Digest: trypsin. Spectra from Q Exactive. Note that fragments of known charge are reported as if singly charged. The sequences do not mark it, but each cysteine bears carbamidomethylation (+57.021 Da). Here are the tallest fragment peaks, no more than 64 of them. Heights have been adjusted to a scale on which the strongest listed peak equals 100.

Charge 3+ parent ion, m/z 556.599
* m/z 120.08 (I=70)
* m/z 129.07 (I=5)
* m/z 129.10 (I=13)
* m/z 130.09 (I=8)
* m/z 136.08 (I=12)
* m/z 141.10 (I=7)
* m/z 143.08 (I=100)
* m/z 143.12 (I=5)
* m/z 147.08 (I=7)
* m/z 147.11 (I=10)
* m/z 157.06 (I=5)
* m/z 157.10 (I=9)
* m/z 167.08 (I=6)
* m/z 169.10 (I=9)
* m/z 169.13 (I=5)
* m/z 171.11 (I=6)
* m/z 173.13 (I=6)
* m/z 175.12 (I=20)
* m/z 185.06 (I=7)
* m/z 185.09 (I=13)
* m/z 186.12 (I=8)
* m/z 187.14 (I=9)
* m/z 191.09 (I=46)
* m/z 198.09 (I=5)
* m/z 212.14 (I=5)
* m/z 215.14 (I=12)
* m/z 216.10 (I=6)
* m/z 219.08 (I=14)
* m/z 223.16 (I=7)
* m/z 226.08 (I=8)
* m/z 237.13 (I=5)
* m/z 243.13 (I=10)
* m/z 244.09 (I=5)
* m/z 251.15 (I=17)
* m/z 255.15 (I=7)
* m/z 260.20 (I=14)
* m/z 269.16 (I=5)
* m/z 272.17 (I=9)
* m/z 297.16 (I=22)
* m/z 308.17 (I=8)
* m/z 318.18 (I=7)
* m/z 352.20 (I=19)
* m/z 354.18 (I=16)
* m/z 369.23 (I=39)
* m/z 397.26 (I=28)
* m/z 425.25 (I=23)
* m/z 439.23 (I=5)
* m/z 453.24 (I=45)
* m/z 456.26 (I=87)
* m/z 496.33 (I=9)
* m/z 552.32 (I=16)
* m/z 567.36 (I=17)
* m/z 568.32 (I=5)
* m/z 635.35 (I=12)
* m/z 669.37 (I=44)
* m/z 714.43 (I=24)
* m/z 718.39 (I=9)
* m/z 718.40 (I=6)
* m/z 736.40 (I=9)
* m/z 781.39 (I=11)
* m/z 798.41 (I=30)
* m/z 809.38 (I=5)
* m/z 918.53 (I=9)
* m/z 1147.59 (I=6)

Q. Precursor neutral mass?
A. Applying (m/z − 1.00728) × 3 yields 1666.775 Da.

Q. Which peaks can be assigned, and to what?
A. {"147.11": "y1", "260.20": "y2", "397.26": "y3", "496.33": "y4", "567.36": "y5", "714.43": "y6", "918.53": "y8", "1147.59": "y10", "219.08": "b2", "129.10": "y1-H2O", "130.09": "y1-NH3", "191.09": "a2", "308.17": "internal AVH", "318.18": "internal FAV", "120.08": "imm(F)"}

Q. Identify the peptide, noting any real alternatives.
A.
- SMSSQNDGFFAVHLK: 99%